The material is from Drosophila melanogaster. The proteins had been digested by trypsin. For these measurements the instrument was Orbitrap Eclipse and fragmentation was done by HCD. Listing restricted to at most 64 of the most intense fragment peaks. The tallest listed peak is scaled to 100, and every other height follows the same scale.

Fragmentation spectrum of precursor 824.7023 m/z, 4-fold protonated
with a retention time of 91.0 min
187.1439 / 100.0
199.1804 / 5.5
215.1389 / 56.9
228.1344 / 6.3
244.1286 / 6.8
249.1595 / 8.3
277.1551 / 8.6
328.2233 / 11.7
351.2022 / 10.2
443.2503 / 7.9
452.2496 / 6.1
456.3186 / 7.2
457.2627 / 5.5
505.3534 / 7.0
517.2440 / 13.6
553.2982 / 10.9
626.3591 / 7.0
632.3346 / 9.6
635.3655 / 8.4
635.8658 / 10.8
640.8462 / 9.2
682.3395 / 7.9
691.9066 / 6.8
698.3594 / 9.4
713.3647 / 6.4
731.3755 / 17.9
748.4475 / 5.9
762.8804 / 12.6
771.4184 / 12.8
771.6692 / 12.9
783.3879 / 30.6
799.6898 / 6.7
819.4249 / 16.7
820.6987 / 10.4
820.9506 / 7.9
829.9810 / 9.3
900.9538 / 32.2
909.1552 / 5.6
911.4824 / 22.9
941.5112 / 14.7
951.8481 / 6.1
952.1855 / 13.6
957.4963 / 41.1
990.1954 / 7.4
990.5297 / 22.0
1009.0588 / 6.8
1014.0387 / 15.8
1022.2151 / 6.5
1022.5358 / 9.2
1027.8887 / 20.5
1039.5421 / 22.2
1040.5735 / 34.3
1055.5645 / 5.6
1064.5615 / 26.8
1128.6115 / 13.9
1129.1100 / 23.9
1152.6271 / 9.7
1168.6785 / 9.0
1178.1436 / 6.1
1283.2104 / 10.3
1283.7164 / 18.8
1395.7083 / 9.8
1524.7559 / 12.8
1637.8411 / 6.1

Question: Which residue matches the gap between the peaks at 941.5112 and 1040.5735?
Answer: The spacing comes out at 99.0623. That corresponds to valine (V), residue mass 99.0684.

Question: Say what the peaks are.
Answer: 187.1439 a2, 215.1389 b2, 244.1286 internal DK, 277.1551 y5++, 328.2233 b3, 351.2022 y3, 443.2503 b4, 452.2496 y4, 456.3186 internal KTII, 517.2440 internal LDKC(+57.02), 553.2982 y5, 626.3591 b11-H2O++, 632.3346 y11-NH3++, 635.3655 b11++, 635.8658 b11++ isotope, 640.8462 y11++, 682.3395 y6, 691.9066 b12++, 698.3594 y12++, 713.3647 b6-H2O, 731.3755 b6, 748.4475 b13++, 762.8804 y13++, 783.3879 y7, 819.4249 y14++, 829.9810 b14++, 900.9538 y15++, 909.1552 y23+++, 911.4824 y8, 941.5112 b8, 951.8481 y24+++, 952.1855 y24+++ isotope, 957.4963 y16++, 990.1954 y25+++, 990.5297 y25+++ isotope, 1014.0387 y17++, 1027.8887 y26+++, 1039.5421 y9, 1040.5735 b9, 1055.5645 y18-H2O++, 1064.5615 y18++, 1128.6115 y19++, 1129.1100 y19++ isotope, 1152.6271 y10, 1168.6785 b10, 1178.1436 y20++, 1283.2104 y22++, 1283.7164 y22++ isotope, 1395.7083 y12, 1524.7559 y13, 1637.8411 y14

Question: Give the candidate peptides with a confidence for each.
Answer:
  TLLDKC(+57.02)PLVKTIIYIEDQLQKTETTGFK [near certain, 99%]